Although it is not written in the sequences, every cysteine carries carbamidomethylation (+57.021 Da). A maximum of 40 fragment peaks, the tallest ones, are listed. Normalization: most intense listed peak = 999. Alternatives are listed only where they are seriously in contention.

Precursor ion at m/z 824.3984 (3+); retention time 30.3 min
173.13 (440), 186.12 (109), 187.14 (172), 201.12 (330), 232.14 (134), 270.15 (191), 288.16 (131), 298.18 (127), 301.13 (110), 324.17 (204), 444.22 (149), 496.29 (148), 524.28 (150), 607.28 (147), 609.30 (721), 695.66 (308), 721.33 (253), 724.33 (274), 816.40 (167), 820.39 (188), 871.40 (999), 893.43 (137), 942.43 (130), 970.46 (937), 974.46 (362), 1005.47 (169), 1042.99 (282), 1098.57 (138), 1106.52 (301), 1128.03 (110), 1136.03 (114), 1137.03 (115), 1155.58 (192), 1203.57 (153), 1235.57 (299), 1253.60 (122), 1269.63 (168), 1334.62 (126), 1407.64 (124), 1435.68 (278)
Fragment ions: 609.30 y5, 724.33 y6 +D, 871.40 y7 +F, 970.46 y8 +V, 1098.57 y9 +K, 1155.58 y10 +G, 1269.63 y11 +N, 974.46 y17^2, 1042.99 y18^2 +H, 1136.03 y20^2 +SV, 201.12 b2 +TV, 288.16 b3 +S, 524.28 b5 +VH, 816.40 b7 +YE, 270.15 b3-18, 942.43 b9-18, 173.13 a2, 496.29 a5, 186.12 int(GK), 301.13 int(HY), 324.17 int(SVH)
Top hit: TVSVHYEGSLENGKVFDSSYPR, 99%
Mods: none; Elemental formula: C109H163N29O37; Explained intensity: 65%; Measured neutral mass: 2470.173 Da; Order not shown by the fragments: T1-V2, Y6-E7, G8-E11, S18-R22

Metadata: Sample from Flavobacterium johnsoniae UW101. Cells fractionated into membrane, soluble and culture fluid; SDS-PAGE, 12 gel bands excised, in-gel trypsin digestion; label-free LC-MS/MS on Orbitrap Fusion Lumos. Peptides were produced with trypsin as the protease. The mass spectrometer used for acquisition was Orbitrap Fusion Lumos.